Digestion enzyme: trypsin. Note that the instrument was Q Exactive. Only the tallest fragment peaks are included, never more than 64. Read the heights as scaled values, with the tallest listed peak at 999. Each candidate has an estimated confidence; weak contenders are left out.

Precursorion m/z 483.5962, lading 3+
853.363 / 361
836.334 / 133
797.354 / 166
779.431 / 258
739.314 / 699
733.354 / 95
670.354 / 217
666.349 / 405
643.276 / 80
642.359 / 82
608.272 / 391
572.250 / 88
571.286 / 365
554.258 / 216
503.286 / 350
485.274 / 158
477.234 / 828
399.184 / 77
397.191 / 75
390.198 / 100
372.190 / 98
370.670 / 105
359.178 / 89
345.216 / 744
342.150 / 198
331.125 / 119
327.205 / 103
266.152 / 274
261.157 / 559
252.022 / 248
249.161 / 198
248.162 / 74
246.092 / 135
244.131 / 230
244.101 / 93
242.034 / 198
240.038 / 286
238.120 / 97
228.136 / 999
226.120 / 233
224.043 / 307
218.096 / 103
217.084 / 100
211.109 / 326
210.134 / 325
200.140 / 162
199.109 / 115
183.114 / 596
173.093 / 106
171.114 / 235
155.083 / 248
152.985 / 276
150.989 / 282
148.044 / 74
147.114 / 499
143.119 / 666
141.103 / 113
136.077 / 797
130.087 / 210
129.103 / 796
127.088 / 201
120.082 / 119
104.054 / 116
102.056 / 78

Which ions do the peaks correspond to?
[(102.06, "immonium E"), (127.09, "b3-H2O++"), (129.10, "y1-H2O+"), (130.09, "y1-NH3+"), (136.08, "immonium Y"), (147.11, "y1+"), (183.11, "b2-NH3+"), (200.14, "b2+"), (248.16, "y2+"), (327.21, "y3-H2O+"), (345.22, "y3+"), (485.27, "y5-H2O+"), (503.29, "y5+"), (554.26, "b6-NH3+"), (571.29, "b6+"), (642.36, "a7+"), (666.35, "y6+"), (670.35, "b7+"), (779.43, "y7+")]

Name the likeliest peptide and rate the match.
KAAENGVLYGTPTK (prob. 99%)

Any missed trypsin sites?
Yes, 1: after K1.